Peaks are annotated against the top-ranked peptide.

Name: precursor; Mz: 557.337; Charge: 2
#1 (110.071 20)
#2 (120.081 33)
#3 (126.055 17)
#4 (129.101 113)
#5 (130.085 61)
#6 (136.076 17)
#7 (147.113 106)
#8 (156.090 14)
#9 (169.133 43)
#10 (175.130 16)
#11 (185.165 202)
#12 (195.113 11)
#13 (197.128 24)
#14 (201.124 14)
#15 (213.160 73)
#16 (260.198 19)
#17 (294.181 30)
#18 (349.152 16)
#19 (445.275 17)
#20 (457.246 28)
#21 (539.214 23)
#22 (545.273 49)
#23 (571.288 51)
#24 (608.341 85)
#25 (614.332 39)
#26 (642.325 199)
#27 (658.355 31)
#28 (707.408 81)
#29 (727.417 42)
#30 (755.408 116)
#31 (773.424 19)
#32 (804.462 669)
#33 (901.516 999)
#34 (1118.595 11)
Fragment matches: 129.101 y1-18, 130.085 y1-17, 136.076 imm(Y), 147.113 y1, 169.133 int(VP-28), 185.165 a2, 195.113 int(PP), 197.128 int(VP), 213.160 b2, 260.198 y2, 294.181 int(VPP), 349.152 int(YNA), 445.275 y4, 457.246 int(PPVY), 545.273 int(PVYNA), 571.288 int(PPVYN), 608.341 y5, 642.325 int(PPVYNA), 658.355 int(PVYNAI), 707.408 y6, 804.462 y7, 901.516 y8
Call: IVPPVYNAIK
Probability: 0.99
Intensity explained: 89%; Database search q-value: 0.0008; Observed mass: 1112.659 Da

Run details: Peptides were produced with trypsin as the protease.